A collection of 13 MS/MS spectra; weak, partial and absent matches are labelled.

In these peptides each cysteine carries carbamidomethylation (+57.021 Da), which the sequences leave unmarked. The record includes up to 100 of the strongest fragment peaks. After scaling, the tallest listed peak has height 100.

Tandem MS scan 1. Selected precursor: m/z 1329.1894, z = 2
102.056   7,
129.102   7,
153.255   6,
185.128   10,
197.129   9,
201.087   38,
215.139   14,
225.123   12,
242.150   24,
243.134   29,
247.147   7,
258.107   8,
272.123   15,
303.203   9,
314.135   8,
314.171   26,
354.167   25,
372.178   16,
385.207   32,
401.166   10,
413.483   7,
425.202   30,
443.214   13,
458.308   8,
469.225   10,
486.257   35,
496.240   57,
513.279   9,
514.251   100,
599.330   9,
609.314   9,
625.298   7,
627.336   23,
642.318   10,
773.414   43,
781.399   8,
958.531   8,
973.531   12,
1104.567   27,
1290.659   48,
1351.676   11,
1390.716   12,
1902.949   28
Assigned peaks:
mz,ion
303.203,y3 +GVK
773.414,y7
973.531,y9 +TV
1104.567,y10 +M
243.134,b2 +EL
372.178,b3 +E
443.214,b4 +A
514.251,b5 +A
627.336,b6 +I
129.102,y1-H2O
225.123,b2-H2O
354.167,b3-H2O
425.202,b4-H2O
496.240,b5-H2O
102.056,a1
215.139,a2
486.257,a5
185.128,int AI
201.087,int EA
242.150,int IQ
272.123,int EAA
314.135,int PDT
314.171,int LEA
385.207,int LEAA
401.166,int PDTS
Rank 1: ELEAAIQPDTSLVSVMTVNNEIGVK
Estimated confidence: fairly high
Lower-ranked matches: none close
Elemental formula: C114H193N29O41S
Share of listed intensity explained: 74%
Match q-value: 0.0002

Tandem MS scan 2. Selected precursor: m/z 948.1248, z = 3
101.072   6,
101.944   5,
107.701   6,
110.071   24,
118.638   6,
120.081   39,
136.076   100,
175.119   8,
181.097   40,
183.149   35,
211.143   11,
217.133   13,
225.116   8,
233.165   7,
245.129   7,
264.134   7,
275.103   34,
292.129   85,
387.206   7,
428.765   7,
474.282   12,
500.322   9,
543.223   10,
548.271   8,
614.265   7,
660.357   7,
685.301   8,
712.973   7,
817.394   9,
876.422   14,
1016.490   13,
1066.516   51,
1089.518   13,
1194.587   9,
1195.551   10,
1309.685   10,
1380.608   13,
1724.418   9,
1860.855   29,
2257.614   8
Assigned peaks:
mz,ion
175.119,y1 +R
474.282,y3 +WL
660.357,y5 +AD
876.422,y7 +SE
1380.608,y11
1860.855,y15
1089.518,y18^2 +FGL
1194.587,y20^2 +PL
292.129,b2 +YQ
275.103,b2-NH3
264.134,a2
183.149,int PL-CO
211.143,int PL
217.133,int PF-CO
245.129,int PF
101.072,immonium Q
110.071,immonium H
120.081,immonium F
136.076,immonium Y
Rank 1: YQYPLFGLPFVHNDFQSEADWLR
Estimated confidence: fairly high
Lower-ranked matches: none close
Elemental formula: C136H184N32O36
Share of listed intensity explained: 66%
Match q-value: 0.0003

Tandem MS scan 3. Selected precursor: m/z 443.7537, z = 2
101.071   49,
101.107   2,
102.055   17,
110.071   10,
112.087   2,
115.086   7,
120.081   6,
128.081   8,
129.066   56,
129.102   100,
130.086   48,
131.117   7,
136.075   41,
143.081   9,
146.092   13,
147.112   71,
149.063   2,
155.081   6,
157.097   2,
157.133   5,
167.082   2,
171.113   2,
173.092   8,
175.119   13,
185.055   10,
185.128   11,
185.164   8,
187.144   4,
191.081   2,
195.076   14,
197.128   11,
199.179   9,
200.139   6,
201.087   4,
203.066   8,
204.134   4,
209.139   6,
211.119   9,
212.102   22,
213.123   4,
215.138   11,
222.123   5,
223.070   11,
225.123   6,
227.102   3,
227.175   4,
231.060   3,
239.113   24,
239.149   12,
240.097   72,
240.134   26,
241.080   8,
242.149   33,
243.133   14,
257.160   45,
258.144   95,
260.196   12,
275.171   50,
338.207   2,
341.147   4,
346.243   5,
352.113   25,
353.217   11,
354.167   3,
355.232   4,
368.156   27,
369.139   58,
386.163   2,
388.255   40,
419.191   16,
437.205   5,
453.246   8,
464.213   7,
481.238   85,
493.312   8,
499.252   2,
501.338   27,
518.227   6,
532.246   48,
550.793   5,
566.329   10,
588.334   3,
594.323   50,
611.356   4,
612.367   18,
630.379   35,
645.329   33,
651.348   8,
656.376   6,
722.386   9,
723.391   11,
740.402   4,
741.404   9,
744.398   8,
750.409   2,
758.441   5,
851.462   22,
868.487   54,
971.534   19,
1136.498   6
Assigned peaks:
mz,ion
147.112,y1 +K
275.171,y2 +Q
388.255,y3 +I
501.338,y4 +L
630.379,y5 +E
758.441,y6 +Q
386.163,b3 +QQE
499.252,b4 +L
740.402,b6 +IQ
129.102,y1-H2O
130.086,y1-NH3
257.160,y2-H2O
258.144,y2-NH3
612.367,y5-H2O
741.404,y6-NH3
239.113,b2-H2O
240.097,b2-NH3
368.156,b3-H2O
369.139,b3-NH3
481.238,b4-H2O
594.323,b5-H2O
722.386,b6-H2O
101.071,a1
199.179,int LI-CO
215.138,int EL-CO
225.123,int EL-H2O
227.175,int LI
242.149,int IQ
243.133,int EL
355.232,int LIQ
101.107,immonium K
102.055,immonium E
Rank 1: QQELIQK
Estimated confidence: high
Lower-ranked matches: none close
Elemental formula: C38H67N11O13
Share of listed intensity explained: 58%
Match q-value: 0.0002

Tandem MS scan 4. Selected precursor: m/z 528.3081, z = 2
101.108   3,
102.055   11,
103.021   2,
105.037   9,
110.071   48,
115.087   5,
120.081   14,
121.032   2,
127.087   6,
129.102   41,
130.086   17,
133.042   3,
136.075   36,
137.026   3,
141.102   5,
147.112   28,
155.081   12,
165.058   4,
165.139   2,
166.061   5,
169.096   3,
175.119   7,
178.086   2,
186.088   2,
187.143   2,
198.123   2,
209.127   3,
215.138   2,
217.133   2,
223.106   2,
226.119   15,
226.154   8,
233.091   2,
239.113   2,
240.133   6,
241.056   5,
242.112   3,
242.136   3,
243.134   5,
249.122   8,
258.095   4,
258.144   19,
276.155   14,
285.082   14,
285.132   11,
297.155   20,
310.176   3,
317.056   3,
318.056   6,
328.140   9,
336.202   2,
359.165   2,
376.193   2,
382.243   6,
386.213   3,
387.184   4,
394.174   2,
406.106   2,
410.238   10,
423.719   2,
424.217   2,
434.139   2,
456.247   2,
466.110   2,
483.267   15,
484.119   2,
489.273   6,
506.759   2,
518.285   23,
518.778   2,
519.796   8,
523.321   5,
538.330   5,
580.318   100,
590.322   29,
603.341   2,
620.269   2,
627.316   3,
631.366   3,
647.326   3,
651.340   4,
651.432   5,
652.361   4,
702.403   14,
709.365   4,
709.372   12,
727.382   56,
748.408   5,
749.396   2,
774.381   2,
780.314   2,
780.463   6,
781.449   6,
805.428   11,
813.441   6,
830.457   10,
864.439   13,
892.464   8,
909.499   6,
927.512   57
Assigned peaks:
mz,ion
147.112,y1 +K
276.155,y2 +E
518.285,y4 +LE
631.366,y5 +I
702.403,y6 +A
830.457,y7 +Q
927.512,y8 +P
226.154,b2 +KP
538.330,b5 +QAI
780.463,b7 +LE
909.499,b8 +E
129.102,y1-H2O
130.086,y1-NH3
258.144,y2-H2O
387.184,y3-H2O
813.441,y7-NH3
209.127,b2-NH3
336.202,b3-H2O
892.464,b8-NH3
101.108,a1
519.796,parent-NH3^2
297.155,int PQA
410.238,int PQAI
523.321,int PQAIL
652.361,int PQAILE
102.055,immonium E
Rank 1: KPQAILEEK
Estimated confidence: high
Lower-ranked matches: none close
Elemental formula: C47H82N12O15
Share of listed intensity explained: 36%
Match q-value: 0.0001

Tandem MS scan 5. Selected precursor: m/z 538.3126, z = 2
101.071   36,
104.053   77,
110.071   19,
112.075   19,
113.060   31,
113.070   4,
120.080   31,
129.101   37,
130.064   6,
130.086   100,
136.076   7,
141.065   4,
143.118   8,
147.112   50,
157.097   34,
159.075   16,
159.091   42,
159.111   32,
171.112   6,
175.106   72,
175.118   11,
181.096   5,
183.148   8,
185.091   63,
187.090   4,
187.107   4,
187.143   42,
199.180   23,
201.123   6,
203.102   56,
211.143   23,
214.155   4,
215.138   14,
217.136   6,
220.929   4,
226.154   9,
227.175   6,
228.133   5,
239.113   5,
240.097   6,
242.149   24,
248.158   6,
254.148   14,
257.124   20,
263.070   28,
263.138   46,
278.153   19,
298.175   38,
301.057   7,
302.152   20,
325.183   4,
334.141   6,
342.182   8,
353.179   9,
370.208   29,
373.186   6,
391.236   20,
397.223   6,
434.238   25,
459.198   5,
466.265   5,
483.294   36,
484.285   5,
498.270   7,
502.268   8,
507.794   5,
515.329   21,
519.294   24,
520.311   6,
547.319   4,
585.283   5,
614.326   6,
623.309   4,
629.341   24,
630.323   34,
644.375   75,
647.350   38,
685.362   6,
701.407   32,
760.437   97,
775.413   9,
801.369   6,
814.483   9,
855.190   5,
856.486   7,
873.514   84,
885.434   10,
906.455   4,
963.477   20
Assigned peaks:
mz,ion
147.112,y1 +K
278.153,y2 +M
391.236,y3 +L
519.294,y4 +Q
647.350,y5 +Q
760.437,y6 +L
873.514,y7 +L
203.102,b2 +TT
129.101,y1-H2O
130.086,y1-NH3
502.268,y4-NH3
630.323,y5-NH3
856.486,y7-NH3
185.091,b2-H2O
298.175,b3-H2O
175.106,a2
187.143,int TL-CO
199.180,int LL-CO
214.155,int LQ-CO
215.138,int TL
227.175,int LL
242.149,int LQ
257.124,int QQ
370.208,int LQQ
373.186,int QLM
483.294,int LLQQ
101.071,immonium Q
104.053,immonium M
Rank 1: TTLLQQLMK
Estimated confidence: high
Lower-ranked matches: none close
Elemental formula: C47H86N12O14S
Share of listed intensity explained: 57%
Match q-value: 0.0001

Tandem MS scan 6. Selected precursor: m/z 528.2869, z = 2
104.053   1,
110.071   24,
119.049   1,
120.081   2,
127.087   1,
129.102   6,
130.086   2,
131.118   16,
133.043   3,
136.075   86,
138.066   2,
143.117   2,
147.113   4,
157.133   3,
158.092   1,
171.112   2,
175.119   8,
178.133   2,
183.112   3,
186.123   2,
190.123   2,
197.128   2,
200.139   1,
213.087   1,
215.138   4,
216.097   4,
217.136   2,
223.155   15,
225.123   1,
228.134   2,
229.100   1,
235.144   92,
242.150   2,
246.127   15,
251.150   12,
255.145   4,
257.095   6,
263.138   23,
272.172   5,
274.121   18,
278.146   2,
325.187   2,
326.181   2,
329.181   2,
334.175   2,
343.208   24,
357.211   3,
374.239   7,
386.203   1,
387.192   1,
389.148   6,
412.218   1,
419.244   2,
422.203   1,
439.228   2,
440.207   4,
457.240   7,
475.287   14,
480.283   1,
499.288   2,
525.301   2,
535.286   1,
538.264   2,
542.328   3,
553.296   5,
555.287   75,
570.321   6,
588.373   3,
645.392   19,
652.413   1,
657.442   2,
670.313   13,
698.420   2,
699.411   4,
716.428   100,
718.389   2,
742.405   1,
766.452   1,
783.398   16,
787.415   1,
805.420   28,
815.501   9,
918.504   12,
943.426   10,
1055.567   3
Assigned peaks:
mz,ion
147.113,y1 +K
805.420,y7
918.504,y8 +L
251.150,b2 +HL
129.102,y1-H2O
130.086,y1-NH3
200.139,y2-H2O
787.415,y7-H2O
223.155,a2
1055.567,parent
110.071,immonium H
133.043,immonium C(cam)
Rank 1: HLLDACKAK
Estimated confidence: fairly high
Lower-ranked matches: none close
Elemental formula: C45H78N14O13S
Share of listed intensity explained: 14%
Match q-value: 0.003

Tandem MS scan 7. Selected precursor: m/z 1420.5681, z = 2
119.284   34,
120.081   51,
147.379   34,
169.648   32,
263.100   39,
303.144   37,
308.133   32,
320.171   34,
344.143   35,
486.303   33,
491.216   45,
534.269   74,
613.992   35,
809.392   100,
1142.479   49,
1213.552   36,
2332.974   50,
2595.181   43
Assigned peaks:
mz,ion
320.171,b2 +YR
534.269,b4 +VD
809.392,b6 +FQ
1142.479,b9 +GM(+15.99)E
303.144,b2-NH3
263.100,int DF
344.143,int DLD
491.216,int FDLD
120.081,immonium F
Rank 1: YRVDFQGM(+15.99)EYQGGDDEFFDLDDY
Estimated confidence: low
Lower-ranked matches: none close

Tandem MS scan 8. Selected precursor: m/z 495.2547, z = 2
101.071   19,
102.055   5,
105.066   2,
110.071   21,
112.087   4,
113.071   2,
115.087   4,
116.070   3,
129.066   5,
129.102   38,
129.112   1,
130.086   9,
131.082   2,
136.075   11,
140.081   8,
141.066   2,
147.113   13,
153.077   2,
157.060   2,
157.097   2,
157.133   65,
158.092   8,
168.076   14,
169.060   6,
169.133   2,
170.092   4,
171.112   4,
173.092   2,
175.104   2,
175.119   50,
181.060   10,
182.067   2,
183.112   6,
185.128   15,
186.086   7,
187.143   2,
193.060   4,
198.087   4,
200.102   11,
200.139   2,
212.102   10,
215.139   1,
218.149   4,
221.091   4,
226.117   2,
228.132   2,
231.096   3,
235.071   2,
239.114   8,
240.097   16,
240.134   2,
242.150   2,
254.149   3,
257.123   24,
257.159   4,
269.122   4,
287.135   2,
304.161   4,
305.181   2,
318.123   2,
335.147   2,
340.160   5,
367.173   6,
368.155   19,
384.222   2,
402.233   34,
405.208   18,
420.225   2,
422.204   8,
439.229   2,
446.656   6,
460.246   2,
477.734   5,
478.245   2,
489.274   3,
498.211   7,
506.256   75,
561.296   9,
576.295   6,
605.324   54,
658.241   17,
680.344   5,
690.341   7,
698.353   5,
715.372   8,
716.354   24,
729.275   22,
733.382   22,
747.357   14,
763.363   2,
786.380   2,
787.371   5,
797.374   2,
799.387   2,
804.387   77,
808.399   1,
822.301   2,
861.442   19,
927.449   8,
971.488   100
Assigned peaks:
mz,ion
175.119,y1 +R
304.161,y2 +E
405.208,y3 +T
506.256,y4 +T
605.324,y5 +V
733.382,y6 +Q
861.442,y8 +GA
186.086,b2 +QG
257.123,b3 +A
287.135,y2-NH3
715.372,y6-H2O
716.354,y6-NH3
168.076,b2-H2O
169.060,b2-NH3
239.114,b3-H2O
240.097,b3-NH3
367.173,b4-H2O
368.155,b4-NH3
797.374,b8-H2O
101.071,a1
158.092,a2
102.055,immonium E
112.087,immonium R-NH3
129.112,immonium R
Rank 1: QGAQVTTER
Estimated confidence: high
Lower-ranked matches: none close
Elemental formula: C39H68N14O16
Share of listed intensity explained: 38%
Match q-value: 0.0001

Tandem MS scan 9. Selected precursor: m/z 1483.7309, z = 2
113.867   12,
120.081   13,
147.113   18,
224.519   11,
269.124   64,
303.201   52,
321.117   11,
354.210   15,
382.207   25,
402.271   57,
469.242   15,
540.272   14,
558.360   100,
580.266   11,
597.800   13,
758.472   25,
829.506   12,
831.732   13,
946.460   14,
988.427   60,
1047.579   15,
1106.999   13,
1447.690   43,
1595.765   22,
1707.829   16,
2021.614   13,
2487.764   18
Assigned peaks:
mz,ion
147.113,y1 +K
303.201,y3 +GV
402.271,y4 +V
558.360,y6 +GV
758.472,y8 +SI
829.506,y9 +A
1047.579,y11 +MS
1447.690,y15
540.272,b6
269.124,int PGN
382.207,int PGNL
120.081,immonium F
Rank 1: ASPGNLSQFEDILFGNNDMSASIGVVGVK
Estimated confidence: fairly high
Lower-ranked matches: none close
Elemental formula: C129H204N34O44S
Share of listed intensity explained: 63%
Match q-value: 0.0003

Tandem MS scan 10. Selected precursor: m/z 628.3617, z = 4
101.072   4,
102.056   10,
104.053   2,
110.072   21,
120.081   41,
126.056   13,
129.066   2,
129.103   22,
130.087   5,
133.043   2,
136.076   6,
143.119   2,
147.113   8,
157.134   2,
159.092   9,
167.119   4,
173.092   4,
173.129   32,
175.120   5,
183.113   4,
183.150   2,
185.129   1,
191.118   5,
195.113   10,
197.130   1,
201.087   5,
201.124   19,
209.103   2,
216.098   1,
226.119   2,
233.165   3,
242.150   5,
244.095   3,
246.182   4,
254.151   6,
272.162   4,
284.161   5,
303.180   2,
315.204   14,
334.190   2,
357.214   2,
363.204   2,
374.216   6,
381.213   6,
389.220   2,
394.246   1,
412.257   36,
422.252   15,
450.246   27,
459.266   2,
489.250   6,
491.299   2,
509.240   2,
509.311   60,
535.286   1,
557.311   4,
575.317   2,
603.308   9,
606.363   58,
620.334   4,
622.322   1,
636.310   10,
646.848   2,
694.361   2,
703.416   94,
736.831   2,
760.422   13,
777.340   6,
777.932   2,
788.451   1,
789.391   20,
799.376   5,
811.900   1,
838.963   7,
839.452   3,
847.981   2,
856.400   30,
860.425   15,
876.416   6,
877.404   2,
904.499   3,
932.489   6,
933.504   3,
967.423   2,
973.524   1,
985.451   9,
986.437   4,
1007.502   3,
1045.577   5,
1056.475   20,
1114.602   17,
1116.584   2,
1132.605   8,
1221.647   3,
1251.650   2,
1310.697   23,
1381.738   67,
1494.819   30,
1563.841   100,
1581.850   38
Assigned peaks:
mz,ion
147.113,y1 +K
315.204,y3 +PA
412.257,y4 +P
509.311,y5 +P
606.363,y6 +P
703.416,y7 +P
129.066,b2 +GA
242.150,b3 +L
450.246,b5 +AH
760.422,b8 +PGR
620.334,b13^2
1310.697,b14 +A
1381.738,b15 +A
1494.819,b16 +L
1581.850,b17 +S
129.103,y1-H2O
130.087,y1-NH3
201.124,y2-NH3
394.246,y4-H2O
1221.647,b13-H2O
646.848,b14-H2O^2
1563.841,b17-H2O
838.963,b18-H2O^2
101.072,a2
422.252,a5
157.134,int AL-CO
167.119,int PP-CO
185.129,int AL
195.113,int PP
209.103,int AH
254.151,int ALS-H2O
272.162,int ALS
363.204,int PPPA
389.220,int PPPP
557.311,int PPPPPA
110.072,immonium H
Rank 1: GALAHPGRPPPTSAALSLLPPPPPAK
Estimated confidence: high
Lower-ranked matches: none close
Elemental formula: C116H188N32O30
Share of listed intensity explained: 64%
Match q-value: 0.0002

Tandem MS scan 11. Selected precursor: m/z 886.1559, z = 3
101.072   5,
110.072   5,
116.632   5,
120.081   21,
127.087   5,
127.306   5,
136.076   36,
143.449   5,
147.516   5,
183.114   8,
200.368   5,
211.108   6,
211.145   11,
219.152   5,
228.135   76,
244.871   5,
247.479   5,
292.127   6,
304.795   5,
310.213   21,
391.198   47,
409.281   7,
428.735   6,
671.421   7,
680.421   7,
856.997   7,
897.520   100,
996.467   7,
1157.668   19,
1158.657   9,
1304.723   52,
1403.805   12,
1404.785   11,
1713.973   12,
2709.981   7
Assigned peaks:
mz,ion
671.421,y6
897.520,y8 +PE
1157.668,y10 +FI
1403.805,y12 +VF
228.135,b2 +LN
391.198,b3 +Y
211.108,b2-NH3
211.145,int PI
292.127,int QY
310.213,int PIV
409.281,int PIVV
101.072,immonium Q
120.081,immonium F
136.076,immonium Y
Rank 1: LNYVQYYPIVVFFIPESRPALK
Estimated confidence: fairly high
Lower-ranked matches: none close
Elemental formula: C131H194N28O31
Share of listed intensity explained: 68%
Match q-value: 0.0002

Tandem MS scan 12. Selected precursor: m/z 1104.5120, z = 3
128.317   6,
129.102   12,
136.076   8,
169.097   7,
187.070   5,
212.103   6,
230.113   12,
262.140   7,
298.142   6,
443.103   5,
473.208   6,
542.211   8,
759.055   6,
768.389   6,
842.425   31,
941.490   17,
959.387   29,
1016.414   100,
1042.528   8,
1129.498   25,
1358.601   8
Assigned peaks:
mz,ion
262.140,y2 +DK
959.387,y7
1016.414,y8 +G
1129.498,y9 +L
187.070,b2 +GE
842.425,b8
941.490,b9 +V
1042.528,b10 +T
129.102,y1-H2O
542.211,b5-NH3
169.097,int AP
212.103,int PN
230.113,int TQ
298.142,int EAP
136.076,immonium Y
Rank 1: GEEKDLAVVTQSAEAPAEEDLLGPNCYYDK
Estimated confidence: fairly high
Lower-ranked matches: none close
Elemental formula: C142H219N35O54S
Share of listed intensity explained: 89%
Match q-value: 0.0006

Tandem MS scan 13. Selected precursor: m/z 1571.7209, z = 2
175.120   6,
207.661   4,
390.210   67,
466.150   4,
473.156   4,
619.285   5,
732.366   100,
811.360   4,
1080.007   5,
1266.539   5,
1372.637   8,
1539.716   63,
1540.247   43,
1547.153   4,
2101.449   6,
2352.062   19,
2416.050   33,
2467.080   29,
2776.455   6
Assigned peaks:
mz,ion
175.120,y1 +R
390.210,y4 +SAG
619.285,y7 +GGD
732.366,y8 +L
1372.637,y15
2416.050,y25
1539.716,parent-CH4SO^2
Rank 1: LQAALDDEEAGGRPAM(+15.99)EPGNGSLDLGGDSAGR
Estimated confidence: low
Lower-ranked matches: none close

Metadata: The biological material was derived from Homo sapiens. The protein sample was treated with trypsin for digestion. Data acquired on Q Exactive. These are deconvoluted peaks, so an ion of higher charge, the precursor included, can appear at its 1+ m/z.